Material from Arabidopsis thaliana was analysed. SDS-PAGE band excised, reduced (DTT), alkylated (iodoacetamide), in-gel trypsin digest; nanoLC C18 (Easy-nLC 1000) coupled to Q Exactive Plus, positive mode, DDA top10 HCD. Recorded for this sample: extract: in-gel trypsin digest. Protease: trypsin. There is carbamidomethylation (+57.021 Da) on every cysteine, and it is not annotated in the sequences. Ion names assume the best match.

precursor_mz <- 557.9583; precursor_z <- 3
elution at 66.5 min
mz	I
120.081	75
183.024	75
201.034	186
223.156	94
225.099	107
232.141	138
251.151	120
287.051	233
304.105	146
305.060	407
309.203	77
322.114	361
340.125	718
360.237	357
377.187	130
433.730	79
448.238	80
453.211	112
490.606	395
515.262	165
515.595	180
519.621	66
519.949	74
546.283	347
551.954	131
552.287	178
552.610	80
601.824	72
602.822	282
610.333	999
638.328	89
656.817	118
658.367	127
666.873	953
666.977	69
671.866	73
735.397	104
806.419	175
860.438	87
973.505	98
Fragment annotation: internal HL-CO 223.156 | internal SH 225.099 | internal HL 251.151 | b3-H2O+ 322.114 | b3+ 340.125 | y3+ 360.237 | b7++ 377.187 | b8++ 433.730 | b4+ 453.211 | y13+++ 490.606 | precursor-H2O+++ 551.954 | precursor-NH3+++ 552.287 | y11-NH3++ 601.824 | y11++ 610.333 | y5+ 638.328 | b12++ 656.817 | y12-NH3++ 658.367 | y12++ 666.873 | y13++ 735.397 | y7+ 806.419
Possible identities:
* DSHLGSRLPAYDGRK, probability 99%
Modified residues: none
Chemical formula: C71H114N24O23
Monoisotopic mass: 1670.8489 Da